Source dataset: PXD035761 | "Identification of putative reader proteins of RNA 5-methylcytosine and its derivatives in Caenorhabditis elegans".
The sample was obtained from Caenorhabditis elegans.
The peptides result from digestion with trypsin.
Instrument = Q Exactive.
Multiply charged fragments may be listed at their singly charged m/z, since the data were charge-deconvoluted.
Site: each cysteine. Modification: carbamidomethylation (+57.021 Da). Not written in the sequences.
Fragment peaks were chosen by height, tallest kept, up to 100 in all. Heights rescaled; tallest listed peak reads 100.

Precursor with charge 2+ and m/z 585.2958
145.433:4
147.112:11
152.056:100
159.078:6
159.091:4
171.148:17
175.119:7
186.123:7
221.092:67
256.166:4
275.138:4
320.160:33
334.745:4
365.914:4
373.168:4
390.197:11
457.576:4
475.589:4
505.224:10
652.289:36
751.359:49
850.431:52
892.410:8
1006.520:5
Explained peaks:
y(1) +K 147.112
y(3) +QD 390.197
y(4) +D 505.224
y(5) +F 652.289
y(6) +V 751.359
y(7) +V 850.431
y(9) +GV 1006.520
b(2) +YG 221.092
b(3) +V 320.160
y(3)-NH3 373.168
internal GVV 256.166
Suggested sequence: YGVVVFDQDK - confident, 99%
Theoretical neutral mass: 1168.5764 Da
Precursor mass error: +0.5 ppm
Matched intensity: 62%
Bonds covered: 8 of 9
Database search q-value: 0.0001
Organism: Caenorhabditis elegans